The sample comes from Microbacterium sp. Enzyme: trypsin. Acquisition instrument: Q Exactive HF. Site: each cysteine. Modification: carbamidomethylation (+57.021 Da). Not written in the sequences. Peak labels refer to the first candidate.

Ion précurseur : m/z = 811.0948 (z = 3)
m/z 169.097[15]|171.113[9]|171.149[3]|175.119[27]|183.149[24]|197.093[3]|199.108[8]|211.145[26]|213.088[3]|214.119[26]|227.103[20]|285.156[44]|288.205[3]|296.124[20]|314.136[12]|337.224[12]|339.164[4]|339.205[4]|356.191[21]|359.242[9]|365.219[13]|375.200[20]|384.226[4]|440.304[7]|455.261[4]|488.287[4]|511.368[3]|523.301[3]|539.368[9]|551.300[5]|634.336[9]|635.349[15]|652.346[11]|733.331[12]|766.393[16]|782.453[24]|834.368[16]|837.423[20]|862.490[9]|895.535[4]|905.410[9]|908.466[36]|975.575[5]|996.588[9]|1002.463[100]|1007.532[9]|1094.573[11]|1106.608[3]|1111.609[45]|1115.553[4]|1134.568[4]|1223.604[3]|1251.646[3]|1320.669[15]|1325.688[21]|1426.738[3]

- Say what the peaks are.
  1111.609 = b11; 908.466 = y8; 175.119 = y1; 782.453 = b8; 296.124 = int. TDP-18; 837.423 = y7; 766.393 = y6; 635.349 = y5; 1320.669 = y12; 314.136 = int. TDP; 1094.573 = y10; 539.368 = b5; 359.242 = y3; 1007.532 = y9; 996.588 = b10; 440.304 = b4; 895.535 = b9; 488.287 = y4; 1223.604 = y11; 288.205 = y2; 511.368 = a5

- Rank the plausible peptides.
  RALVVGADLTDPESVAAMFEAIR (firm, 99%)

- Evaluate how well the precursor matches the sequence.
  Expected m/z 811.0932; deviation +2.0 ppm.

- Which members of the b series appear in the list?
  b4, b5, b8, b9, b10 and b11.